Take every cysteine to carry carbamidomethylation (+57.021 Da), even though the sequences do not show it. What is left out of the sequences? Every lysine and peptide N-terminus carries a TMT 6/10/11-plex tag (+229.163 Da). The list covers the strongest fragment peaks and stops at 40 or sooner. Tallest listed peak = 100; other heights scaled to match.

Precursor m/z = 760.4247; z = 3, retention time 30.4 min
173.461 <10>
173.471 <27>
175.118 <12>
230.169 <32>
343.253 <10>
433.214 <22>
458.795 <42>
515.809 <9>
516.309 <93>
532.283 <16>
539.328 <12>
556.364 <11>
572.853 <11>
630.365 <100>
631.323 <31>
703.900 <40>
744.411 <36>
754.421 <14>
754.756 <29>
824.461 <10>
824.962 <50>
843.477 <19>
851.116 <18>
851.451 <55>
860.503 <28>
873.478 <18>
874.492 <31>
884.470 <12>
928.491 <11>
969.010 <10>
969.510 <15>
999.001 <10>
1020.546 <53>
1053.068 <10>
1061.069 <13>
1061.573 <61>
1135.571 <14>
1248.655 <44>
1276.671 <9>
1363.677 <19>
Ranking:
- LTKDDIDFIEVVGGGSR - very high
Chemical formula: C95[13C]8H169N23[15N]2O32 | Error: -2.3 ppm | Intensity explained: 64% | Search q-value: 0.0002 | Protein match: Uncharacterized protein (CTHT_0029880, G0S8H3) | Protein's organism: Chaetomium thermophilum | Order not shown by the fragments: T2-D4, I9-E10, G13-S16
Explained peaks:
| m/z | ion |
|---|---|
| 175.118 | y1 |
| 230.169 | whole tag |
| 343.253 | b1 |
| 433.214 | y5 |
| 458.795 | b4++ |
| 516.309 | b5++ |
| 532.283 | y6 |
| 572.853 | b6++ |
| 630.365 | b7++ |
| 703.900 | b8++ |
| 754.421 | prec-H2O+++ |
| 754.756 | prec-NH3+++ |
| 824.962 | b10++ |
| 873.478 | y9 |
| 874.492 | b11++ |
| 969.010 | y16++ |
| 969.510 | y16++ isotope |
| 1020.546 | y10 |
| 1053.068 | b16++ |
| 1135.571 | y11 |
| 1248.655 | y12 |
| 1363.677 | y13 |

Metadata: The sample derives from Thermochaetoides thermophila. Sample conditions: strain: CGMCC 3.17990; material: mycelium; medium: CCM medium; time: 3 days growth; temperature: 30, 50 and 55 °C mixed in one TMT set; fraction: 3. Proteins were proteolysed with trypsin. Note that the data were acquired on Q Exactive Plus with HCD fragmentation.